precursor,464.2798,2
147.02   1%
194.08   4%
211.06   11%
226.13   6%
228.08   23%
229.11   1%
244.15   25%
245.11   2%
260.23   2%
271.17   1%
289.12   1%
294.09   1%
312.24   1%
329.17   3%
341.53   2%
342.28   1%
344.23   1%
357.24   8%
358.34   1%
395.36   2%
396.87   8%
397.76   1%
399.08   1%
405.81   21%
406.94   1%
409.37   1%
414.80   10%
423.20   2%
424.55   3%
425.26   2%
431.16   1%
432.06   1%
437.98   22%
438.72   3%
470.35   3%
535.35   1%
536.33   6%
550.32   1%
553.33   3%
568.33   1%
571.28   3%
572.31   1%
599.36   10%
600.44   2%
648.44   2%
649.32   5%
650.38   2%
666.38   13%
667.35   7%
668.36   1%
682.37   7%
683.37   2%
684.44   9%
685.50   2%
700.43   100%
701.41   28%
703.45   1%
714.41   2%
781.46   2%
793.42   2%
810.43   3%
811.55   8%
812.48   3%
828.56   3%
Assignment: VQTEIIPK [near certain, 99%]
Formula: C42H74N10O13
Calculated monoisotopic mass: 926.5437 Da
Error: +1.5 ppm
Bonds covered: 6 of 7
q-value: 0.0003
Stretches of unproven order: P7-K8
Labelled peaks:
700.43: y6
701.41: y6 iso1
244.15: y2
228.08: b2
405.81: y7-H2O^2+
666.38: b6-H2O
211.06: b2-NH3
414.80: y7^2+
599.36: y5
684.44: b6
811.55: y7-NH3
357.24: y3
682.37: y6-H2O
226.13: y2-H2O
470.35: y4
329.17: b3
571.28: b5
828.56: y7
812.48: y7-NH3 iso1
553.33: b5-H2O
810.43: y7-H2O
600.44: y5 iso1
685.50: b6 iso1
358.34: y3 iso1
572.31: b5 iso1

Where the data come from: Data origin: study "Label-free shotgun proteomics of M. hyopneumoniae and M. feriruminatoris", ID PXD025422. The study's record names Mesomycoplasma hyopneumoniae 232 and Mycoplasma feriruminatoris. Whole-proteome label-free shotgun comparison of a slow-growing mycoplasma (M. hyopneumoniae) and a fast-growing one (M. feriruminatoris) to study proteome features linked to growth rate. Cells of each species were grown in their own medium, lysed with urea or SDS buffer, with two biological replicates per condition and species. The sample: strain: 232; material: cells; medium: Hayflick medium without glucose with 0.5% sodium pyruvate; time: 48 h growth. The proteins had been digested by trypsin. Recorded with CID fragmentation (instrument: LTQ Orbitrap Velos). Fragments were measured at unit resolution, so match them within 0.5 m/z.